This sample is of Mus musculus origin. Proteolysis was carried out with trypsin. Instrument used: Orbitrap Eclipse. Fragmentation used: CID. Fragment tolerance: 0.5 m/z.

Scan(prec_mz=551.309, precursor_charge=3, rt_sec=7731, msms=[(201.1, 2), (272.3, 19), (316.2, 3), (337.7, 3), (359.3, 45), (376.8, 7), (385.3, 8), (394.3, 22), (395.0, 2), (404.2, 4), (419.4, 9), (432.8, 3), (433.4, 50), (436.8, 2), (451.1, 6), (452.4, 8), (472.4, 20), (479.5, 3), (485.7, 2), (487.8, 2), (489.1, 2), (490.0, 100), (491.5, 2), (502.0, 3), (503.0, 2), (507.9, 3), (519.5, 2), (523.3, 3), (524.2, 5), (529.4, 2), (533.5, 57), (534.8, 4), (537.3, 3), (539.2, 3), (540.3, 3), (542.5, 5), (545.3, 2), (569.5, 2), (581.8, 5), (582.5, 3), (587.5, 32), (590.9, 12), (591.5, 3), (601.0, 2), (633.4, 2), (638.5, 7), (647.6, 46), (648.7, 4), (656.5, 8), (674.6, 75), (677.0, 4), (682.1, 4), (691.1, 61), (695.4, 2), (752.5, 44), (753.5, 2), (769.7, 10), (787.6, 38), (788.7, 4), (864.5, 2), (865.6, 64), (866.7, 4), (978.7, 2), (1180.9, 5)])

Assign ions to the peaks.
490.0,b6++
674.6,y6
865.6,b5
691.1,b10++
533.5,b7++
433.4,b5++
647.6,b9++
359.3,y3
752.5,b4
787.6,y7
587.5,y5
394.3,y7++
472.4,y4
272.3,y2
590.9,b8++
452.4,b1
656.5,y6-H2O
638.5,b2
1180.9,b8
866.7,b5 isotope
788.7,y7 isotope
507.9,y10++
479.5,y9++
337.7,y6++
695.4,b3
753.5,b4 isotope
978.7,b6
569.5,y5-H2O

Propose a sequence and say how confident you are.
[+304.2071]-FWGGILSDLSPR
Reliability: 0.99

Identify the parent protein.
Retinal-specific phospholipid-transporting ATPase ABCA4 (Abca4, O35600), residues 272 to 283.

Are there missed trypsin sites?
None were missed.